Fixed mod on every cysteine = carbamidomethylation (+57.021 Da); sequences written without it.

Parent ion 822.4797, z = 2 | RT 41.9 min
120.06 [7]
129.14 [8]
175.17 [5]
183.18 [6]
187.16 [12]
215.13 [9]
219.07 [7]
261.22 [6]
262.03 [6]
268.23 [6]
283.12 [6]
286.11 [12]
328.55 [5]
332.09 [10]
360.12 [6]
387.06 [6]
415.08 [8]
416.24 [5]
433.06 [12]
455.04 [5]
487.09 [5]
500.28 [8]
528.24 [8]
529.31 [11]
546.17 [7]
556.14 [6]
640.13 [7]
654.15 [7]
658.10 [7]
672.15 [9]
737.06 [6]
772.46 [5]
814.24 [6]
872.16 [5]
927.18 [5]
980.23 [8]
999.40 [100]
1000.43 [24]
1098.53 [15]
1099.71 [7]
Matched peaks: y1 +R 175.17, y4 +ILQ 529.31, y5 +E 658.10, y8 +PML 999.40, y8++ 500.28, y9 +V 1098.53, b2 +TL 215.13, b3 +A 286.11, b4 +F 433.06, b5 +L 546.17, y5-H2O 640.13, b3-H2O 268.23, b4-H2O 415.08, b5-H2O 528.24, a2 187.16, imm F 120.06, y8 isotope 1000.43, y9 isotope 1099.71
Top candidate: TLAFLVPMLEILQR, confident
Calculated mass: 1642.9480 Da | Error: -1.9 ppm | Share of listed intensity explained: 66% | Source protein: Probable ATP-dependent RNA helicase DDX55 homolog (CG9630, Q9VHU1) | Position in protein: 58-71 | Species: Drosophila melanogaster | Precursor neutral mass: 1642.945 Da | Order not shown by the fragments: T1-L2, P7-L9, I11-Q13

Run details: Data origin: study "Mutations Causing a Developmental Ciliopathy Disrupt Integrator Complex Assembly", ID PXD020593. The study's record names Drosophila melanogaster and Homo sapiens. The protease here was trypsin. These spectra were measured on Orbitrap Fusion. Fragment masses are of low resolution, good to about 0.5 m/z.